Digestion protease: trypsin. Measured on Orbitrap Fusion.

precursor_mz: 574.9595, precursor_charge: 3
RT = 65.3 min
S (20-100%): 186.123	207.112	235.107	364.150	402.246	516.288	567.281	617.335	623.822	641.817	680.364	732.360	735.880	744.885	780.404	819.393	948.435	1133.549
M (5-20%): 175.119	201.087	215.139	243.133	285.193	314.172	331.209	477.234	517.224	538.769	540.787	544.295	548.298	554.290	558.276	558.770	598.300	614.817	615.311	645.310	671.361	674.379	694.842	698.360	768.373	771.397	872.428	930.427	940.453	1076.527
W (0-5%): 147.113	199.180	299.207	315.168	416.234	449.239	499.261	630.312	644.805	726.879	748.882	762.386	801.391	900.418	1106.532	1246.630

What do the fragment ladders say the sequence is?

Neutral mass 1721.857 Da (precursor m/z 574.9595, 3+).

y series, C-terminal end first, starting from the mass of water plus a proton (19.018):
y1 175.119: +156.101 = R
y? 331.209: +156.090 = perhaps R, or G + V (order unknown)
y? 402.246: +71.037 = A
y? 516.288: +114.042 = N
y? 617.335: +101.047 = T
y? 732.360: +115.025 = D
y? 819.393: +87.033 = S
y? 948.435: +129.042 = E
y? 1076.527: +128.092 = K
y? 1133.549: +57.022 = G
y? 1246.630: +113.081 = L/I
Gap from the last y ion to MH+: 476.23 = a stretch of undetermined residues

b ions in order from the N-terminus, measured from a proton (1.007):
b2 235.107: +234.100 = perhaps A + Y, or F + S, or H + P (order unknown)
b3 364.150: +129.043 = E
b4 477.234: +113.084 = L/I
b? 1106.532: +629.298 = a stretch of undetermined residues

So far the sequence reads <234.100>ELLGKESDTNA<156.090>R, with masses in place of the unread parts. Leu and Ile weigh the same, so both are written L.

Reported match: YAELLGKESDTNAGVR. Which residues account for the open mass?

The gap of 234.100 is YA, calculated 234.100.
The gap of 156.090 is GV, calculated 156.090.
Calculated mass 1721.858 Da; observed 1721.857 Da.

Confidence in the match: 99%
Assigned peaks: 175.119 is y1, 186.123 is int. GK, 201.087 is int. AE, 207.112 is a2, 215.139 is int. EL-CO, 235.107 is b2, 243.133 is int. EL, 299.207 is int. LGK, 314.172 is int. AEL, 315.168 is int. GKE, 331.209 is y3, 364.150 is b3, 402.246 is y4, 449.239 is a4, 477.234 is b4, 499.261 is y5-NH3, 516.288 is y5, 538.769 is y10^2, 558.276 is y11-H2O^2, 558.770 is y11-NH3^2, 567.281 is y11^2, 614.817 is y12-H2O^2, 615.311 is y12-NH3^2, 617.335 is y6, 623.822 is y12^2, 671.361 is y13-H2O^2, 680.364 is y13^2, 732.360 is y7, 735.880 is y14-H2O^2, 744.885 is y14^2, 771.397 is y15-H2O^2, 780.404 is y15^2, 801.391 is y8-H2O, 819.393 is y8, 930.427 is y9-H2O, 948.435 is y9, 1076.527 is y10, 1106.532 is b10, 1133.549 is y11, 1246.630 is y12